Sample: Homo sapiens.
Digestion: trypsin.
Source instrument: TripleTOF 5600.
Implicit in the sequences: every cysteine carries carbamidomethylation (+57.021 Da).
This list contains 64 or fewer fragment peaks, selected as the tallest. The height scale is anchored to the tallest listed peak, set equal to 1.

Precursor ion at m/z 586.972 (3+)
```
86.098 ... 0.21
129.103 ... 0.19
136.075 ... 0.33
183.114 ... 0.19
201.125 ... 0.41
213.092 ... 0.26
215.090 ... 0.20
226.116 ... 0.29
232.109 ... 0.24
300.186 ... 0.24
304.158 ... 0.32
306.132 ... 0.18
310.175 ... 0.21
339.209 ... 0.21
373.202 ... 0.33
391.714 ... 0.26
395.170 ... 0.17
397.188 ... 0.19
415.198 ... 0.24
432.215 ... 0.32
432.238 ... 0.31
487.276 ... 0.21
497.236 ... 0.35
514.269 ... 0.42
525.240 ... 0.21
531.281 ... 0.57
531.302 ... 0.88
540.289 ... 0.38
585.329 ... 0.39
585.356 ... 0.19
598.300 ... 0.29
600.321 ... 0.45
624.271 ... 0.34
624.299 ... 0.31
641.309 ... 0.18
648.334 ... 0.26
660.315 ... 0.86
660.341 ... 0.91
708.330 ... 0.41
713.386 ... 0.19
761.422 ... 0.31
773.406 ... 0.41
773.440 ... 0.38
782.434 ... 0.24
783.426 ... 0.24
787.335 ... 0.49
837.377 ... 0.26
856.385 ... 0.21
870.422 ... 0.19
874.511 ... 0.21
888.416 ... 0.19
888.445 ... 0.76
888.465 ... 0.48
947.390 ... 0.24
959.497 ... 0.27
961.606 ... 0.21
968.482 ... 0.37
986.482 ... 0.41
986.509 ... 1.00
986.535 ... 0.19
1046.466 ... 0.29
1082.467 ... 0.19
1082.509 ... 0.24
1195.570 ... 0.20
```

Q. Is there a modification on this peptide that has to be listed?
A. No reportable modification.

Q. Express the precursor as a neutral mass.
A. Multiplying (m/z − 1.00728) by 3 gives a neutral mass of 1757.894 Da.

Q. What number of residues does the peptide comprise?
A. Residue count: 15.

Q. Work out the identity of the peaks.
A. 86.098 [Imm-L/I]; 304.158 [y2]; 339.209 [b3]; 415.198 [y3-NH3]; 432.215 [y3]; 514.269 [y4-NH3]; 531.281 [y4]; 585.329 [b5]; 660.341 [y5]; 713.386 [b6]; 773.406 [y6]; 782.434 [b7-H2O]; 870.422 [y7-H2O]; 888.445 [y7]; 959.497 [y8]; 968.482 [b9-H2O]; 986.482 [b9]

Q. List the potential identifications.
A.
  LPQFVQSADLEVQER (99%)

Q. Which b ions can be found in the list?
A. b3, b5, b6 and b9.

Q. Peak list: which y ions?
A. y2, y3, y4, y5, y6, y7 and y8.

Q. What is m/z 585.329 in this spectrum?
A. What appears at m/z 585.329 is b5, namely the first 5 residues (LPQFV), charge 1+.